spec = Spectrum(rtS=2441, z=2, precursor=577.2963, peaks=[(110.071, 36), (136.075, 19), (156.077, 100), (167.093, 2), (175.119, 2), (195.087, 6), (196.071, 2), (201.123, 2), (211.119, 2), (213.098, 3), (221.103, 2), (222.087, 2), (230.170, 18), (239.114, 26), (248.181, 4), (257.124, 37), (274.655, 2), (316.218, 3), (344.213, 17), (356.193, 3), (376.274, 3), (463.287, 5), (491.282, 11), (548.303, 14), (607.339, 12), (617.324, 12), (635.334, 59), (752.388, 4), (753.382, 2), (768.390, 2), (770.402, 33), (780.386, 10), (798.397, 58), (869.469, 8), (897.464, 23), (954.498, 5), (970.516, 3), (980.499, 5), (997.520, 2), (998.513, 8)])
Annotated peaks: 156.077 y1, 257.124 y2, 356.193 y3, 344.213 b1, 491.282 b2, 548.303 b3, 635.334 b4, 798.397 b5, 897.464 b6, 998.513 b7, 239.114 y2-H2O, 617.324 b4-H2O, 780.386 b5-H2O, 980.499 b7-H2O, 316.218 a1, 463.287 a2, 607.339 a4, 770.402 a5, 869.469 a6, 970.516 a7, 201.123 int(VT), 110.071 imm(H), 136.075 imm(Y), 230.170 tag ion
Proposed peptide: [TMT6plex]-NFGSYVTH - very high, 99%
Formula: C50[13C]4H77N12[15N]O15
Calculated mass: 1152.5767 Da
Error: +1.2 ppm
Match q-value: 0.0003
Precursor neutral mass: 1152.578 Da
Specificity: one end was not made by the enzyme
Stretches of unproven order: none

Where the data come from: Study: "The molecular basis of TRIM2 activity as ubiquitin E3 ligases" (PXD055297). The study covers Homo sapiens and Mus musculus. Sample conditions: method: TMT isobaric labelling, high pH reversed-phase fractionation, nanoLC-MS/MS DDA; fraction: fraction 11. Protein cleavage by trypsin. Fragmentation was carried out by HCD.